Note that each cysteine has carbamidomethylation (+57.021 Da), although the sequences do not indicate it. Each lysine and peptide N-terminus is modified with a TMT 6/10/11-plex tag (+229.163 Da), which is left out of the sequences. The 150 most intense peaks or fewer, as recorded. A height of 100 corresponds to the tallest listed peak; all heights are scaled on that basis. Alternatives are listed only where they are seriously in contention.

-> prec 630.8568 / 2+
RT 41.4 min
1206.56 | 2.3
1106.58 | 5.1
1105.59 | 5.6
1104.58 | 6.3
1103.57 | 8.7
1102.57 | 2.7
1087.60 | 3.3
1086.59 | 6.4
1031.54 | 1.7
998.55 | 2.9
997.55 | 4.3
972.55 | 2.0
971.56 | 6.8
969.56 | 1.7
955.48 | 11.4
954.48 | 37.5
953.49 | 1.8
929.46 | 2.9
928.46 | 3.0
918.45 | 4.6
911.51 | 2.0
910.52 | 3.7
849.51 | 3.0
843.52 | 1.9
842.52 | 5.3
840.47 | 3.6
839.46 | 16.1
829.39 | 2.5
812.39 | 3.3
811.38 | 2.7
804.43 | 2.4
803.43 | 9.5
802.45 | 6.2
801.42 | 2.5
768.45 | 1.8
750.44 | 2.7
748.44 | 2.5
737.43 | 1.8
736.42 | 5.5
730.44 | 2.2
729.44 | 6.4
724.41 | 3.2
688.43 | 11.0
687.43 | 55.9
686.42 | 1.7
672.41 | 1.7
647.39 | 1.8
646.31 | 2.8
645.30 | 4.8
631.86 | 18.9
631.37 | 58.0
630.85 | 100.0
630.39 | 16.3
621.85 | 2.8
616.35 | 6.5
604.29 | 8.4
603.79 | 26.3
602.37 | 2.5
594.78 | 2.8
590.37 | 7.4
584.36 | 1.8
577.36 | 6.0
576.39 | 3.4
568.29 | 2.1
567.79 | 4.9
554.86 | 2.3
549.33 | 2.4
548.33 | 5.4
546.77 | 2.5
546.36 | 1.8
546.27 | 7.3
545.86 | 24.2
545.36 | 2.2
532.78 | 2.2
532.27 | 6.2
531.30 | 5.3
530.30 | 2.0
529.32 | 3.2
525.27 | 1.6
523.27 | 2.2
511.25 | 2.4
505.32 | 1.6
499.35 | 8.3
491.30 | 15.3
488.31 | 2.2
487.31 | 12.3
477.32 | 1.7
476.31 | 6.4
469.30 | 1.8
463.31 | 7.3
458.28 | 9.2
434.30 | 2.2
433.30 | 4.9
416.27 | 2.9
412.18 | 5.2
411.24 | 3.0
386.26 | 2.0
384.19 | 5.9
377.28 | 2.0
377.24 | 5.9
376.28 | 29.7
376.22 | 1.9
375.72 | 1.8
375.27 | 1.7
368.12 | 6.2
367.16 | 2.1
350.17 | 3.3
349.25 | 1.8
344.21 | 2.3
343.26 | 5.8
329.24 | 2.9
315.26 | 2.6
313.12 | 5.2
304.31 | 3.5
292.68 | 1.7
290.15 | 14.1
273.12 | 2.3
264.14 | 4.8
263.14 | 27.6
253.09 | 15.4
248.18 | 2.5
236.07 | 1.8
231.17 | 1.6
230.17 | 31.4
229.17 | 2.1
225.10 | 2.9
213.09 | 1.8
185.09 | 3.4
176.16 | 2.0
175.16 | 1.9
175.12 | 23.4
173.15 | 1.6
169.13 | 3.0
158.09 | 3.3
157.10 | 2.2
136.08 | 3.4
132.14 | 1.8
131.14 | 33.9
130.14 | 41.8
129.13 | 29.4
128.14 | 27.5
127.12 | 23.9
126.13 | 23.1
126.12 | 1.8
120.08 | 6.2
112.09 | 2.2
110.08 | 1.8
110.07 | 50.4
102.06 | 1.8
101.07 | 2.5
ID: LDASILEDR
Reliability: very strong
Theoretical neutral mass: 1259.6924 Da
Mass error: +5.3 ppm
Explained intensity: 37%
Protein match: Double PHD fingers 2 (Dpf2, A0ABK0LDI8)
Precursor neutral mass: 1259.699 Da
Order not fixed by the main ion series: none
Explained peaks:
175.12 y(1)
290.15 y(2)
532.27 y(4)
803.43 y(7)
918.45 y(8)
343.26 b(1)
458.28 b(2)
529.32 b(3)
616.35 b(4)
729.44 b(5)
842.52 b(6)
971.56 b(7)
1086.59 b(8)
158.09 y(1)-17
273.12 y(2)-17
315.26 a(1)
621.85 precursor-18^2
630.85 precursor^2
102.06 Imm-E
112.09 Imm-R-17
230.17 tag ion
126.12 reporter
126.13 reporter
127.12 reporter
128.14 reporter
129.13 reporter
130.14 reporter
131.14 reporter
132.14 reporter M+1
231.17 tag ion M+1
730.44 b(5) M+1
804.43 y(7) M+1
1087.60 b(8) M+1

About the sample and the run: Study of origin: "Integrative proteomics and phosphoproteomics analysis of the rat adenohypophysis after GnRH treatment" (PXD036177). The sample derives from Rattus norvegicus. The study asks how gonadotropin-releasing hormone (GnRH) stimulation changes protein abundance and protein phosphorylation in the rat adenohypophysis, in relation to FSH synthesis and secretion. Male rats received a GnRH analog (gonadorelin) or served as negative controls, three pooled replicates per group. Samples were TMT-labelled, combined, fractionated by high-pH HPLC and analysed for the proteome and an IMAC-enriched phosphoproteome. The sample: material: adenohypophysis; multiplexed conditions: negative control and GnRH (gonadorelin) treated. Proteins were subjected to digestion with trypsin. Note that the data were acquired on Q Exactive HF with HCD fragmentation.